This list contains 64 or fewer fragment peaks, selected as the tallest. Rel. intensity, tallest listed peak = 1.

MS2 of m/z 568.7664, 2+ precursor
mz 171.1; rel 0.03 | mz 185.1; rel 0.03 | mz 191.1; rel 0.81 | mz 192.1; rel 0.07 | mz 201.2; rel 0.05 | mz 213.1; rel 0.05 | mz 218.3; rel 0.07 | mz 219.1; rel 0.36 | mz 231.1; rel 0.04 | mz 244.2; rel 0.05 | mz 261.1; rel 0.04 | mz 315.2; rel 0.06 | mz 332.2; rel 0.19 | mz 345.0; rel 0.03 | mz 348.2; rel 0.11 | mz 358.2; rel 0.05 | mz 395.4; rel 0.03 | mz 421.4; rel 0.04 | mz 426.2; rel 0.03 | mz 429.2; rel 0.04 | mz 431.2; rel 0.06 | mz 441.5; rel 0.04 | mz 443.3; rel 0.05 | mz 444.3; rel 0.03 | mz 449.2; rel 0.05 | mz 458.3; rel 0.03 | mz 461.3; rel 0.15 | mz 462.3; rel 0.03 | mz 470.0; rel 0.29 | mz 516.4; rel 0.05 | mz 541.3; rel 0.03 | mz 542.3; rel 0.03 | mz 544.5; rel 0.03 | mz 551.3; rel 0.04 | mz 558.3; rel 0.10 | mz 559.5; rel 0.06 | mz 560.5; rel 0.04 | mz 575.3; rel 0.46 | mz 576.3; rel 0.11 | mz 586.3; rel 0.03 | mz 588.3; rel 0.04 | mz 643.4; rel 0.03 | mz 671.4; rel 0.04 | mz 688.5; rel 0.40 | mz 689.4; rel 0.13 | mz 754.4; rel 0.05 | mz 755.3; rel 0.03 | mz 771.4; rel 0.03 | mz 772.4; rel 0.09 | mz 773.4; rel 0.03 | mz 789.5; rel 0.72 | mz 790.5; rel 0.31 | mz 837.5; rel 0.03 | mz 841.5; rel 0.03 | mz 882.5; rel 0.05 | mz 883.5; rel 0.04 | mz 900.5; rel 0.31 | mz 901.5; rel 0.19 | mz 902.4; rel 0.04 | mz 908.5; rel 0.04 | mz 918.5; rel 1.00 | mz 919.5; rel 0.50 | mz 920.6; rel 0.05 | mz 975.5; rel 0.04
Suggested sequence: SMETLNENAK
Assignment confidence: 0.99
Formula: C45H77N13O19S
Mass error: +0.3 ppm
Intensity explained: 66%
Bonds covered: 7 of 9
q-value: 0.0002
Peak identities: 218.3 = y2, 332.2 = y3, 461.3 = y4, 575.3 = y5, 688.5 = y6, 789.5 = y7, 918.5 = y8, 219.1 = b2, 348.2 = b3, 449.2 = b4, 315.2 = y3-NH3, 443.3 = y4-H2O, 558.3 = y5-NH3, 671.4 = y6-NH3, 771.4 = y7-H2O, 772.4 = y7-NH3, 431.2 = b4-H2O, 191.1 = a2, 462.3 = y4 isotope, 576.3 = y5 isotope, 689.4 = y6 isotope, 773.4 = y7-NH3 isotope, 790.5 = y7 isotope

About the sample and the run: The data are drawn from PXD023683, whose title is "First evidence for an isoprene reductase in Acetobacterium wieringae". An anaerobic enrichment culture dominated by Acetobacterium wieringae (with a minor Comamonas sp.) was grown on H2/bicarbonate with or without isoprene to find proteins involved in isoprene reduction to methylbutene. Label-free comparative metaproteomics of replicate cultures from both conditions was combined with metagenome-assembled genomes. Conditions of this sample: organism: enrichment culture (Acetobacterium wieringae and Comamonas sp.); material: cells; medium: H2/bicarbonate minimal medium; treatment: no isoprene; time: 10 days. The digestion used trypsin. Measured on Orbitrap Fusion Lumos (HCD). The fragment scans are low resolution (about ±0.5 m/z).